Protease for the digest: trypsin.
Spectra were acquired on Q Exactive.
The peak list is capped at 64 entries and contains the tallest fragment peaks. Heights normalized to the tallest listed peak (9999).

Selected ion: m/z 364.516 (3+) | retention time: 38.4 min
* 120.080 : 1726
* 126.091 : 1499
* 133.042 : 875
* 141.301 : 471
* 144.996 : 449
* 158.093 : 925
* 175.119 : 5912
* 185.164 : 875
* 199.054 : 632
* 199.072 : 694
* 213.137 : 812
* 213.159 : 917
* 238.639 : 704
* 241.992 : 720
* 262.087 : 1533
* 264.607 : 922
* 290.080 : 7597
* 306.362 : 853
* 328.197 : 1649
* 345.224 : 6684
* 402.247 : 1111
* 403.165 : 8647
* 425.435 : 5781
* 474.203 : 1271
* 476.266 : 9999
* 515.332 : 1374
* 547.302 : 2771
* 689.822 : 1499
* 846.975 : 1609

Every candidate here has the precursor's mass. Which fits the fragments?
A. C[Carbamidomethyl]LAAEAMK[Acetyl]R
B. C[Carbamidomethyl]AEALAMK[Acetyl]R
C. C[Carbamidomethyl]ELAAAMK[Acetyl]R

C[Carbamidomethyl]ELAAAMK[Acetyl]R, choice C.

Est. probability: 90%
Annotation:
126.091 → imm(K(ac)-NH3)
133.042 → a1
158.093 → y1-NH3
175.119 → y1
238.639 → y3++
262.087 → a2
290.080 → b2
328.197 → y2-NH3
345.224 → y2
403.165 → b3
474.203 → b4
476.266 → y3
547.302 → y4